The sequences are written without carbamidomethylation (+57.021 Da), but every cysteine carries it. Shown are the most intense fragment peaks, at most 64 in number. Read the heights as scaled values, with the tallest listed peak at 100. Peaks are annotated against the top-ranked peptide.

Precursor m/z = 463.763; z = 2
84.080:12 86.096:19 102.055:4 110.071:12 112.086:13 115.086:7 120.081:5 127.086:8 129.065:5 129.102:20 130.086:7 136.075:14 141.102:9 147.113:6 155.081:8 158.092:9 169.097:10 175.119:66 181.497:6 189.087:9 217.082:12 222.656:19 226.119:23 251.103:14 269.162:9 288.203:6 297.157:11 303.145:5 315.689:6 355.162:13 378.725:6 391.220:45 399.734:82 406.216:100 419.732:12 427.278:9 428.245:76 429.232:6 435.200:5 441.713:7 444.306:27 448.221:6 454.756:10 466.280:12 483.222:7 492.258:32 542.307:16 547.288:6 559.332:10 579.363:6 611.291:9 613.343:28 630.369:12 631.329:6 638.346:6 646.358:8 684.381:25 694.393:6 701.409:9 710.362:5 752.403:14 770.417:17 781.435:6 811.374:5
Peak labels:
399.734: y7++
428.245: y8++
175.119: y1
391.220: y7-NH3++
613.343: y5-NH3
444.306: y3
684.381: y6-NH3
226.119: b3
86.096: imm. L/I
542.307: y4-NH3
752.403: b8
355.162: internal PAAD
112.086: imm. R-NH3
419.732: y8-NH3++
630.369: y5
297.157: b4
559.332: y4
169.097: internal PA
454.756: precursor-H2O++
427.278: y3-NH3
141.102: internal PA-CO
269.162: a4
701.409: y6
158.092: y1-NH3
127.086: internal GP-CO
155.081: internal GP
483.222: b6
781.435: y7-NH3
315.689: y5++
129.065: b2
What it could be: {"AGPAADLRR": "high"}
Modified residues: none
Intensity explained: 59%
Precursor neutral mass: 925.511 Da
Likely co-fragmented peptide: NARPQEDIYKR [z=3] - y3 466.280, y4 579.363, y5 694.393, b7 811.374

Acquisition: The sample derives from Toxoplasma gondii ME49. Sample conditions: strain: ME49; extract: in-gel tryptic digest. Digestion: trypsin. The data come from Orbitrap Eclipse.